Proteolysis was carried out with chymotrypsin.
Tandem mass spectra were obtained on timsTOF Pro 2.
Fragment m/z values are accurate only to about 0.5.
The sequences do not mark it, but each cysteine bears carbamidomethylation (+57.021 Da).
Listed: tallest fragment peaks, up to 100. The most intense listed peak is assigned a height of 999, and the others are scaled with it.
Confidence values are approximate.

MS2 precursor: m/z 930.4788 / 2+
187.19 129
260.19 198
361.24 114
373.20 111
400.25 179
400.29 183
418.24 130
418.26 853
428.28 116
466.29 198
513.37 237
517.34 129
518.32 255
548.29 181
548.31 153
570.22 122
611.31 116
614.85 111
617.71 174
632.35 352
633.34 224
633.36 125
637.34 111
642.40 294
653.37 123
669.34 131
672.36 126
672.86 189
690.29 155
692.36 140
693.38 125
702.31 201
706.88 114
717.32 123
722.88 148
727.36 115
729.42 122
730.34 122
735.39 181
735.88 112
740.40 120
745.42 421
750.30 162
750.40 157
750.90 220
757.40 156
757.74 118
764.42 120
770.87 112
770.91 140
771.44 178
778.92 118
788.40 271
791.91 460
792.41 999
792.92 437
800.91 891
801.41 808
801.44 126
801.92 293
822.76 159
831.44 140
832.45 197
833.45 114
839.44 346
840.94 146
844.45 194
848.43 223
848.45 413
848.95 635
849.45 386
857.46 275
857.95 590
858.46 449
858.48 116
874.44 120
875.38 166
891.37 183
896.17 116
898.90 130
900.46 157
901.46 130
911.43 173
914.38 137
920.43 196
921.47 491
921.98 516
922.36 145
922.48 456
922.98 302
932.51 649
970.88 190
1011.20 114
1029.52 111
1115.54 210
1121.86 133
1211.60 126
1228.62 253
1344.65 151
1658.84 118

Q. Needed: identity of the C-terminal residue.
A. Q = glutamine.

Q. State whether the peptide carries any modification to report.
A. Nope.

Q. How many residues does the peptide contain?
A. A total of 17 residues.

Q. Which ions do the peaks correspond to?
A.
800.91  b(15)^2+
418.26  y(4)
921.47  prec-H2O^2+
745.42  y(7)
632.35  y(6)
642.40  b(6)
1228.62  b(11)
513.37  b(5)
1115.54  b(10)
260.19  y(2)
832.45  y(8)
400.29  b(4)
771.44  b(7)
900.46  b(8)
517.34  y(5)
1211.60  b(11)-NH3
361.24  y(3)
833.45  y(8) isotope

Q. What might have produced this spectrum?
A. ISKALEEEQSLDVGTIQ (confident)

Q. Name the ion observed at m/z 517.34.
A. The peak at m/z 517.34 belongs to y(5), i.e. the last 5 residues (VGTIQ), charge 1+.